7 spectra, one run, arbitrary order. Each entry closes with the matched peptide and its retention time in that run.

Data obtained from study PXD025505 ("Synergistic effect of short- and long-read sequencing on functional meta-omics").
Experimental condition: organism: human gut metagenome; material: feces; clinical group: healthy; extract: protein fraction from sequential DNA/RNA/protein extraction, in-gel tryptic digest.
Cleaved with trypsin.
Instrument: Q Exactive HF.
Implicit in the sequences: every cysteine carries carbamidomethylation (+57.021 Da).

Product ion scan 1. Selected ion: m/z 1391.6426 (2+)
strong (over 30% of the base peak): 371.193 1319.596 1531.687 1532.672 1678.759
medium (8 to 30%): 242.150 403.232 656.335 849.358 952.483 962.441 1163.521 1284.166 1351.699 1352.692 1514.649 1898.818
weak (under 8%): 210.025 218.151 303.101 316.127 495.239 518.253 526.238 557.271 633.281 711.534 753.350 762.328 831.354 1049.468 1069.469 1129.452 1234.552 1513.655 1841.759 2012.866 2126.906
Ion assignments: 218.15 is y2 +AK, 403.23 is y4 +GQ, 518.25 is y5 +D, 633.28 is y6 +D, 762.33 is y7 +E, 849.36 is y8 +S, 962.44 is y9 +L, 1049.47 is y10 +S, 1163.52 is y11 +N, 1319.60 is y13 +GV, 1531.69 is y15 +PD, 1678.76 is y16 +F, 1898.82 is y18 +GY, 2012.87 is y19 +N, 2126.91 is y20 +N, 242.15 is b2 +IQ, 371.19 is b3 +E, 557.27 is b4 +W, 656.34 is b5 +V, 831.35 is y8-H2O, 1513.66 is y15-H2O, 1514.65 is y15-NH3, 753.35 is b6-NH3, 1234.55 is b10-NH3, 316.13 is int. EW
Putative peptide: IQEWVNNGYFPDGVNSLSEDDGQAK
Estimated probability: 90%
Other candidates: none
Elution time: 79.6 minutes

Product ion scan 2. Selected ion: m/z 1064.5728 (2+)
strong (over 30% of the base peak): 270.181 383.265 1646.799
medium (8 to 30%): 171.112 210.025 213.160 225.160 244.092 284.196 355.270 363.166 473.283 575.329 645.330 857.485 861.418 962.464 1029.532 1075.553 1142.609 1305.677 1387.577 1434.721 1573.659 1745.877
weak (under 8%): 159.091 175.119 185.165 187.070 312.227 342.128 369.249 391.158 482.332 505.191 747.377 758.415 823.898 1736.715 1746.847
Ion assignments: 175.12 is y1 +R, 473.28 is y4 +LNA, 645.33 is y6 +GD, 758.42 is y7 +I, 857.49 is y8 +V, 1029.53 is y10 +GD, 1142.61 is y11 +L, 1305.68 is y12 +Y, 1434.72 is y13 +E, 1646.80 is y15 +PD, 823.90 is y15++, 1745.88 is y16 +V, 171.11 is b2 +VA, 270.18 is b3 +V, 383.27 is b4 +I, 482.33 is b5 +V, 355.27 is a4, 185.17 is int. VI-CO, 213.16 is int. VI, 284.20 is int. AVI, 312.23 is int. VIV, 342.13 is int. PDE, 505.19 is int. PDEY
Putative peptide: VAVIVPDEYLGDVIGDLNAR
Estimated probability: 99%
Other candidates: none
Elution time: 102.7 minutes

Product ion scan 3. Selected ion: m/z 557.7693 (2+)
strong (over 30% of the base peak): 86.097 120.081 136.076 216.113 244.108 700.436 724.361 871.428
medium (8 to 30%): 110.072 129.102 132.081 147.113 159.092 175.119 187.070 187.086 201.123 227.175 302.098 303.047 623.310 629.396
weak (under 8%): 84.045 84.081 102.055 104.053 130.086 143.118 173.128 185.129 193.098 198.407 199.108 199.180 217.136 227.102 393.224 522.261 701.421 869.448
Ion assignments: 175.12 is y1 +R, 393.22 is y3 +FA, 522.26 is y4 +E, 623.31 is y5 +T, 724.36 is y6 +T, 871.43 is y7 +F, 244.11 is b2 +GW, 216.11 is a2, 84.05 is imm(E-H2O), 102.06 is imm(E), 120.08 is imm(F), 159.09 is imm(W)
Putative peptide: GWFTTEFAR
Estimated probability: 99%
Other candidates: none
Elution time: 69.1 minutes

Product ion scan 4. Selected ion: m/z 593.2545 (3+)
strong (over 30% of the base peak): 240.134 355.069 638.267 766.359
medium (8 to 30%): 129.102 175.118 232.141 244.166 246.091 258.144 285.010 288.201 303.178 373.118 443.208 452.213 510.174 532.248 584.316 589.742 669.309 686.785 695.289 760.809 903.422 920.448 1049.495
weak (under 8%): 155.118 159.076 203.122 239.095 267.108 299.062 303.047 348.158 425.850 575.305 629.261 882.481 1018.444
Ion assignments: 175.12 is y1 +R, 232.14 is y2 +G, 532.25 is y6, 669.31 is y7 +H, 766.36 is y8 +P, 903.42 is y9 +H, 452.21 is y9++, 1018.44 is y10 +D, 589.74 is y11++ +C, 638.27 is y12++ +P, 695.29 is y13++ +N, 760.81 is y14++ +M, 159.08 is b2 +GT, 258.14 is b3 +V, 443.21 is y9-H2O++, 629.26 is y12-H2O++, 240.13 is b3-H2O, 246.09 is int. MN, 373.12 is int. PCD, 510.17 is int. PCDH
Putative peptide: GTVMNPCDHPHGGGEGR
Estimated probability: 99%
Other candidates: none
Elution time: 16.7 minutes

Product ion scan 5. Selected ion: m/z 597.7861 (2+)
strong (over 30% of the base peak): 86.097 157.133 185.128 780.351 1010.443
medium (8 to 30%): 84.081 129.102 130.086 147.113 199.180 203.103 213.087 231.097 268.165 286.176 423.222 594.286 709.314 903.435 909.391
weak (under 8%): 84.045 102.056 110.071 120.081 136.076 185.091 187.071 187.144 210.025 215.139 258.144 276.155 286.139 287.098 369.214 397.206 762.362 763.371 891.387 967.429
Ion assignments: 147.11 is y1 +K, 276.16 is y2 +E, 423.22 is y3 +F, 594.29 is y5 +GN, 709.31 is y6 +D, 780.35 is y7 +A, 909.39 is y8 +E, 1010.44 is y9 +T, 185.13 is b2 +AL, 286.18 is b3 +T, 129.10 is y1-H2O, 130.09 is y1-NH3, 258.14 is y2-H2O, 891.39 is y8-H2O, 268.17 is b3-H2O, 397.21 is b4-H2O, 157.13 is a2, 187.07 is int. AD, 187.14 is int. LT-CO, 203.10 is int. TE-CO, 213.09 is int. TE-H2O, 215.14 is int. LT, 231.10 is int. TE, 287.10 is int. DGN, 84.05 is imm(E-H2O), 84.08 is imm(K-NH3), 86.10 is imm(L/I), 102.06 is imm(E), 120.08 is imm(F)
Putative peptide: ALTEADGNFEK
Estimated probability: 99%
Other candidates: none
Elution time: 32.3 minutes

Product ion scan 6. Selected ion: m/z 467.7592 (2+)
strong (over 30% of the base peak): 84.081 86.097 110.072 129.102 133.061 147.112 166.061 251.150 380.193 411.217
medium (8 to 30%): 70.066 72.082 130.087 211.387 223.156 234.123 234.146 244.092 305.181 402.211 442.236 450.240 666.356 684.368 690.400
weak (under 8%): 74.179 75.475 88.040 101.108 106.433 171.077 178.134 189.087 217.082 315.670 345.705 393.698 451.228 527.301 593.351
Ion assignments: 147.11 is y1 +K, 234.15 is y2 +S, 305.18 is y3 +A, 442.24 is y4 +H, 684.37 is y6 +EL, 411.22 is y7++ +H, 251.15 is b2 +LH, 380.19 is b3 +E, 315.67 is b5++ +LH, 129.10 is y1-H2O, 130.09 is y1-NH3, 666.36 is y6-H2O, 402.21 is y7-H2O++, 223.16 is a2, 451.23 is int. ELHA, 84.08 is imm(K-NH3), 86.10 is imm(L/I), 101.11 is imm(K), 110.07 is imm(H)
Putative peptide: LHELHASK
Estimated probability: 99%
Other candidates: none
Elution time: 12.1 minutes

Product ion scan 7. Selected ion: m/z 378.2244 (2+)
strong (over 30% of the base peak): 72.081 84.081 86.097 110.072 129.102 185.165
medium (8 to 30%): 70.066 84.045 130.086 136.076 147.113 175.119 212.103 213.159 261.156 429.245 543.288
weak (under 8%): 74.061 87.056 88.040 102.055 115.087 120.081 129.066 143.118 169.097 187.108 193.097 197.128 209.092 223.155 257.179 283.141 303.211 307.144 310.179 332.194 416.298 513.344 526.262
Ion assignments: 147.11 is y1 +K, 261.16 is y2 +N, 332.19 is y3 +A, 429.25 is y4 +P, 543.29 is y5 +N, 213.16 is b2 +LV, 129.10 is y1-H2O, 130.09 is y1-NH3, 526.26 is y5-NH3, 310.18 is b3-NH3, 185.17 is a2, 169.10 is int. PA, 212.10 is int. NP, 283.14 is int. NPA, 70.07 is imm(P), 72.08 is imm(V), 84.08 is imm(K-NH3), 86.10 is imm(L/I), 87.06 is imm(N)
Putative peptide: LVNPANK
Estimated probability: 98%
Other candidates: none
Elution time: 15.7 minutes